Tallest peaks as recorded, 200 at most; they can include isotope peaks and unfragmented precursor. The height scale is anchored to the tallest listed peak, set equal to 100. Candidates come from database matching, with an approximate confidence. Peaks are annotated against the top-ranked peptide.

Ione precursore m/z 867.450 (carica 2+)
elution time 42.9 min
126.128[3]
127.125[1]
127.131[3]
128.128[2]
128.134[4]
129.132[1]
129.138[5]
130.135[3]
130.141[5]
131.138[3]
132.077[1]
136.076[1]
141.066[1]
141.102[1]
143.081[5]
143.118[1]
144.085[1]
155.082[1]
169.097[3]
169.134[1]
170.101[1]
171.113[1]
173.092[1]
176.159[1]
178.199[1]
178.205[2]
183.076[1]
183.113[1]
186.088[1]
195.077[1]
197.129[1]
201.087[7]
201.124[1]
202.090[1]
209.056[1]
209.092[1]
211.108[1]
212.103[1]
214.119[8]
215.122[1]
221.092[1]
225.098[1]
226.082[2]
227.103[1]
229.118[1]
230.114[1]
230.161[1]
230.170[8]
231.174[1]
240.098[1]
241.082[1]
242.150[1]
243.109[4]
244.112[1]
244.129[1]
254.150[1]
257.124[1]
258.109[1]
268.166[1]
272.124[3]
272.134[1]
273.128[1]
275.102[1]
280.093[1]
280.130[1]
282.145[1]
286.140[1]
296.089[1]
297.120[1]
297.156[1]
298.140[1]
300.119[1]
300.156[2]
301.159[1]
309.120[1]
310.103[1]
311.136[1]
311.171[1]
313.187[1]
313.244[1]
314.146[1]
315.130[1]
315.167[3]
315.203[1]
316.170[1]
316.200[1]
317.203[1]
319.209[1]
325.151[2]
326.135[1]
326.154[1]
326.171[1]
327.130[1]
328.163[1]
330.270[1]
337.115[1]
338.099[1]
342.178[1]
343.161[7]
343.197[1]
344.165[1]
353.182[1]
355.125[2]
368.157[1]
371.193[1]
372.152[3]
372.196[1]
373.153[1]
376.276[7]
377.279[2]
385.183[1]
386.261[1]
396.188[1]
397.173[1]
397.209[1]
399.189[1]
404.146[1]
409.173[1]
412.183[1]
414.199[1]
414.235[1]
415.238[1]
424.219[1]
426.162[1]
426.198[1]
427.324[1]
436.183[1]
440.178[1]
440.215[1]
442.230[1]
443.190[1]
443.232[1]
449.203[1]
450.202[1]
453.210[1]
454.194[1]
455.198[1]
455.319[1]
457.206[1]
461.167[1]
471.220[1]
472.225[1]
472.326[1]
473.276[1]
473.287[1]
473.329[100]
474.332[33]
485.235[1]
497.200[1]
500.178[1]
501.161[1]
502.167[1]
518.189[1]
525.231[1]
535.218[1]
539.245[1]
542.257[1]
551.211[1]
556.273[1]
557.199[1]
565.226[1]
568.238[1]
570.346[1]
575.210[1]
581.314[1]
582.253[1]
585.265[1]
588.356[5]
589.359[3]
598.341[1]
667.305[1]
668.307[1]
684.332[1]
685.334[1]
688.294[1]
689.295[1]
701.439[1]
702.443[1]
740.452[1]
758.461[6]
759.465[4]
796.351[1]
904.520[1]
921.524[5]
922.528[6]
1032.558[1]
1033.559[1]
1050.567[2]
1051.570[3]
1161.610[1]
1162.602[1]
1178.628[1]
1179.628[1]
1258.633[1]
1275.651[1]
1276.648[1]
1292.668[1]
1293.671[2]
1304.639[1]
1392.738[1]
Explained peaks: 376.276: y_1; 473.329: y_2; 588.356: y_3; 701.439: y_4; 758.461: y_5; 921.524: y_6; 1050.567: y_7; 1178.628: y_8; 1292.668: y_9; 143.081: b_2; 214.119: b_3; 343.161: b_4; 442.230: b_5; 556.273: b_6; 684.332: b_7; 455.319: y_2-H2O; 570.346: y_3-H2O; 740.452: y_5-H2O; 1032.558: y_7-H2O; 1161.610: y_8-NH3; 1275.651: y_9-NH3; 325.151: b_4-H2O; 424.219: b_5-H2O; 539.245: b_6-NH3; 667.305: b_7-NH3; 796.351: b_8-NH3; 315.167: a_4; 414.235: a_5; 143.118: int. GL-CO; 171.113: int. GL; 173.092: int. AE-CO; 183.076: int. AE-H2O; 201.087: int. AE; 201.124: int. EV-CO; 211.108: int. EV-H2O; 221.092: int. YG; 229.118: int. EV; 230.114: int. QE-CO; 240.098: int. QE-H2O; 243.109: int. NQ; 258.109: int. QE; 272.124: int. AAE; 282.145: int. AEV-H2O; 286.140: int. GLD; 300.156: int. AEV; 326.171: int. LDP; 342.178: int. VNQ; 371.193: int. AAEV; 372.152: int. NQE; 414.199: int. AEVN; 449.203: int. YGLD; 471.220: int. EVNQ; 535.218: int. NQEY; 136.076: immonium Y; 230.170: cleaved tag; 126.128: reporter; 127.125: reporter; 127.131: reporter; 128.128: reporter; 128.134: reporter; 129.132: reporter; 129.138: reporter; 130.135: reporter; 130.141: reporter; 131.138: reporter; 144.085: b_2 13C; 202.090: int. AE 13C; 215.122: b_3 13C; 231.174: cleaved tag 13C; 244.112: int. NQ 13C; 273.128: int. AAE 13C; 301.159: int. AEV 13C; 316.170: a_4 13C; 326.154: b_4-H2O 13C; 344.165: b_4 13C; 372.196: int. AAEV 13C; 373.153: int. NQE 13C; 377.279: y_1 13C; 415.238: a_5 13C; 443.232: b_5 13C; 450.202: int. YGLD 13C; 472.225: int. EVNQ 13C; 474.332: y_2 13C; 589.359: y_3 13C; 668.307: b_7-NH3 13C; 685.334: b_7 13C; 702.443: y_4 13C; 759.465: y_5 13C; 922.528: y_6 13C
Sequence: AAAEVNQEYGLDPK[TMT6plex] (high, 99%)
Molecular formula: C73[13C]4H121N18[15N]O26
Matched intensity: 82%
Bond coverage: 12 of 13
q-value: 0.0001
Organism: Mus musculus
Precursor neutral mass: 1732.885 Da
Order not fixed by the main ion series: none

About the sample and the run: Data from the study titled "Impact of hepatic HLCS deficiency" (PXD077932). Origin (species): Mus musculus. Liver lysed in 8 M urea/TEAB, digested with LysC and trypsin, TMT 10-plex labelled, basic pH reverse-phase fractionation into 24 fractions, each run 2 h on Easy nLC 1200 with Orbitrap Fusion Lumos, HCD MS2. Sample details: run type: fraction series; material: liver; genotype: Hlcs floxed; time: 24 h fasted; tmt mix: eGFP-injected control and iCre-injected Hlcs liver knockout; fraction: 4. Digestion protease: trypsin. Peptides were fragmented with HCD and the spectra were recorded on Orbitrap Fusion Lumos.